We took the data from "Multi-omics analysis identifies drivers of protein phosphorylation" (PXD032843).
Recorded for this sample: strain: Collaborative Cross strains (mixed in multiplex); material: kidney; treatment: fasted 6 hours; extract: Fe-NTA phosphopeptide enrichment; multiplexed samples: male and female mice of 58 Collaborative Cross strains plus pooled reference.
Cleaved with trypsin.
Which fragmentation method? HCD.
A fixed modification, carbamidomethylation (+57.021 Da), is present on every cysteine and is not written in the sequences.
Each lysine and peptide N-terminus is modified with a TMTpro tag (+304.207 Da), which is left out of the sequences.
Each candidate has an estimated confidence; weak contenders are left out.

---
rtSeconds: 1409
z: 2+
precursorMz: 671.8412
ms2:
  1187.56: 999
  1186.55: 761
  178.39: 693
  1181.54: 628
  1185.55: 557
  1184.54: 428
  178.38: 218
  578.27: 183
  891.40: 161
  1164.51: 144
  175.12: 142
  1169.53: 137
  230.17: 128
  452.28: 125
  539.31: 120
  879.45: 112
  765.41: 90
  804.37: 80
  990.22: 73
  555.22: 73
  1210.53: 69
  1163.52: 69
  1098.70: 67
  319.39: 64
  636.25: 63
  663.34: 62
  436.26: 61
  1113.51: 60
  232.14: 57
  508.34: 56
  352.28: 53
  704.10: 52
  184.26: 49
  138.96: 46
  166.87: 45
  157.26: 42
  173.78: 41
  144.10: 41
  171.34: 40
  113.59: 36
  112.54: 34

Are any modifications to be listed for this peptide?
No, nothing to report.

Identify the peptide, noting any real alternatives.
FSPENMTGR, very high, 99%

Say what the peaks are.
{"578.27": "y5+", "891.40": "y8+", "175.12": "y1+", "452.28": "b1+", "539.31": "b2+", "879.45": "b5+", "765.41": "b4+", "804.37": "y7+", "232.14": "y2+"}

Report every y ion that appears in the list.
y1, y2, y5, y7 and y8.

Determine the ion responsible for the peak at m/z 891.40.
The m/z 891.40 peak is y8+, meaning the last 8 residues (SPENMTGR), charge 1+.

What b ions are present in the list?
b1, b2, b4 and b5.